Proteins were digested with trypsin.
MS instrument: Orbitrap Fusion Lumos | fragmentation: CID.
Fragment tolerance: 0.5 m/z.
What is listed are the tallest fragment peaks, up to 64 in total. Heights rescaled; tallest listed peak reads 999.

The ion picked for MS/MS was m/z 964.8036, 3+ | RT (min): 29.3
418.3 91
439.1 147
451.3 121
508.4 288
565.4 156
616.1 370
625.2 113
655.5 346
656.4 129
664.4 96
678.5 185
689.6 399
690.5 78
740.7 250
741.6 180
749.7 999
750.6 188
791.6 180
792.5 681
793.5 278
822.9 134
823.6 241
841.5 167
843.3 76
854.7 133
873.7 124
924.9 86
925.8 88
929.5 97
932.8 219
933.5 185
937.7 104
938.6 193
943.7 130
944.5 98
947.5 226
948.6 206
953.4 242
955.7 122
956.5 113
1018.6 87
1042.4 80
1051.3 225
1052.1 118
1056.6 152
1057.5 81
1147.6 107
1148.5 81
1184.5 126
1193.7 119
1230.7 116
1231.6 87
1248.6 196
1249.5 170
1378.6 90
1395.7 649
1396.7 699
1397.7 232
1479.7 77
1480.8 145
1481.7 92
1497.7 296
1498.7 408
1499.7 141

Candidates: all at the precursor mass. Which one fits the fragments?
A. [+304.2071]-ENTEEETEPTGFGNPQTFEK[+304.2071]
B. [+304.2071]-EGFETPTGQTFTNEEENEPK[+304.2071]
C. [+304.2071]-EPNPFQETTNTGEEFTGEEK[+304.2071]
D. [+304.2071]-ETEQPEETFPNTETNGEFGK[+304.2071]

D, i.e. [+304.2071]-ETEQPEETFPNTETNGEFGK[+304.2071].

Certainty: 0.99
Peak annotations: 451.3: y1 | 508.4: y2 | 655.5: y3 | 841.5: y5 | 955.7: y6 | 1056.6: y7 | 1497.7: y11 | 749.7: y11++ | 822.9: y12++ | 873.7: y13++ | 1051.3: y16++ | 664.4: b3 | 792.5: b4 | 1018.6: b6 | 1147.6: b7 | 1248.6: b8 | 1395.7: b9 | 854.7: b12++ | 1479.7: y11-H2O | 1480.8: y11-NH3 | 656.4: y3 isotope | 793.5: b4 isotope | 1057.5: y7 isotope | 1148.5: b7 isotope | 1249.5: b8 isotope | 1396.7: b9 isotope | 1481.7: y11-NH3 isotope